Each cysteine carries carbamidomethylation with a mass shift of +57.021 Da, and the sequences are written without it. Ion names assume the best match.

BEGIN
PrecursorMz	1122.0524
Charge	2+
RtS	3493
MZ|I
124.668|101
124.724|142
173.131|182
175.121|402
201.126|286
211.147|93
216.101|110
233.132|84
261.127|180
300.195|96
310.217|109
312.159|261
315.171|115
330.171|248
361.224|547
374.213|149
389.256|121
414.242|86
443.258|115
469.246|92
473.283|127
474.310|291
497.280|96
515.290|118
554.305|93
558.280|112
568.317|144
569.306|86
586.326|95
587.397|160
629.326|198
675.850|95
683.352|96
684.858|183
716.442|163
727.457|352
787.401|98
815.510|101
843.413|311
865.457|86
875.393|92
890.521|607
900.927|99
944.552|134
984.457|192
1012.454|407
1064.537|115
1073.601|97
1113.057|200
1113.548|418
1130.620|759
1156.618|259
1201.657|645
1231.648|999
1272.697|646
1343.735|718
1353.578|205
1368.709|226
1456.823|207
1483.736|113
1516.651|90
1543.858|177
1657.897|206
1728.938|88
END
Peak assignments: y1 +R at 175.121 | y3 +TI at 389.256 | y6 +PQL at 727.457 | y7 +Y at 890.521 | y10 +PED at 1231.648 | y11 +H at 1368.709 | y11^2 at 684.858 | y12 +D at 1483.736 | y14^2 +AM at 843.413 | y15^2 +D at 900.927 | y18^2 +TLL at 1064.537 | b3 +DTL at 330.171 | b4 +L at 443.258 | b5 +D at 558.280 | b6 +A at 629.326 | b8 +MD at 875.393 | b9 +H at 1012.454 | b12 +PED at 1353.578 | b13 +Y at 1516.651 | y11-H2O^2 at 675.850 | b3-H2O at 312.159 | a9 at 984.457 | precursor-NH3^2 at 1113.548
Peptide call: DTLLDAMDHPEDYPQLTIR
Confidence: very strong, 99%
Modifications: none; Calculated monoisotopic mass: 2242.0576 Da; Error: +14.5 ppm; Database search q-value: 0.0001; Observed mass: 2242.090 Da
Further peaks fit a co-eluting peptide: TVVNTANSLAAAGEEVEIISVR [z=2] - b2 at 201.126 | b3 at 300.195 | y3 at 361.224 | b4 at 414.242 | y4 at 474.310 | b5 at 515.290 | b6 at 586.326 | y5 at 587.397 | y6 at 716.442 | b8 at 787.401 | y7 at 815.510 | y8 at 944.552 | y9 at 1073.601 | y10 at 1130.620 | y11 at 1201.657 | y12 at 1272.697 | y13 at 1343.735 | y14 at 1456.823 | y15 at 1543.858 | y16 at 1657.897 | y17 at 1728.938

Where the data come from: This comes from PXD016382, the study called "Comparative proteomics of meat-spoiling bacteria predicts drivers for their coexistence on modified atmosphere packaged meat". Experimental condition: material: bacterial cells; medium: meat simulation medium; time: exponential growth phase. Cleavage enzyme: trypsin. Acquired on Q Exactive HF-X with HCD.